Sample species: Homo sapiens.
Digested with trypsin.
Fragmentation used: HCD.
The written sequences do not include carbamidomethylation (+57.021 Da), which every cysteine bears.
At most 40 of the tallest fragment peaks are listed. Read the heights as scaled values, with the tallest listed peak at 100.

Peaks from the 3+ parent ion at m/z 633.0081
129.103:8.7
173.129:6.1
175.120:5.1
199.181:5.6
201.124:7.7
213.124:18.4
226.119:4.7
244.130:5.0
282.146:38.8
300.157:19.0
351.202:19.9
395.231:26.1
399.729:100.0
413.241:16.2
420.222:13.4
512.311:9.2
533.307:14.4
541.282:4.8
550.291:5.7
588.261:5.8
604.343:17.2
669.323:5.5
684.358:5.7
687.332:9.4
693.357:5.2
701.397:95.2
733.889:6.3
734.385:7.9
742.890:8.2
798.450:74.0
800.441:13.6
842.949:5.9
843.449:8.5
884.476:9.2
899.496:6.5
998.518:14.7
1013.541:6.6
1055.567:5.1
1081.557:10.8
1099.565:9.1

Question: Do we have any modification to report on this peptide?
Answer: Yes. Modification entry: acetylation on the N-terminus.

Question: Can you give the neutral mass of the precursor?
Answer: 1896.002 Da, the result of (m/z minus 1.00728) times 3.

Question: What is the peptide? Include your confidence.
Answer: [+42.0106]-GLSLVDKENTPPALSGTR
Certainty: firm, 99%
Also possible: none in contention

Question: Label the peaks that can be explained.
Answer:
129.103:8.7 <unassigned>
173.129:6.1 <internal-LS-CO>
175.120:5.1 <y1>
199.181:5.6 <unassigned>
201.124:7.7 <internal-LS>
213.124:18.4 <b2>
226.119:4.7 <unassigned>
244.130:5.0 <internal-DK>
282.146:38.8 <b3-H2O>
300.157:19.0 <b3>
351.202:19.9 <y7++>
395.231:26.1 <b4-H2O>
399.729:100.0 <y8++>
413.241:16.2 <b4>
420.222:13.4 <y4>
512.311:9.2 <b5>
533.307:14.4 <y5>
541.282:4.8 <b10-H2O++>
550.291:5.7 <b10++>
588.261:5.8 <unassigned>
604.343:17.2 <y6>
669.323:5.5 <unassigned>
684.358:5.7 <unassigned>
687.332:9.4 <unassigned>
693.357:5.2 <y13++>
701.397:95.2 <y7>
733.889:6.3 <y14-H2O++>
734.385:7.9 <y14-NH3++>
742.890:8.2 <y14++>
798.450:74.0 <y8>
800.441:13.6 <unassigned>
842.949:5.9 <y16++>
843.449:8.5 <y16++ isotope>
884.476:9.2 <b8>
899.496:6.5 <y9>
998.518:14.7 <b9>
1013.541:6.6 <y10>
1055.567:5.1 <unassigned>
1081.557:10.8 <b10-H2O>
1099.565:9.1 <b10>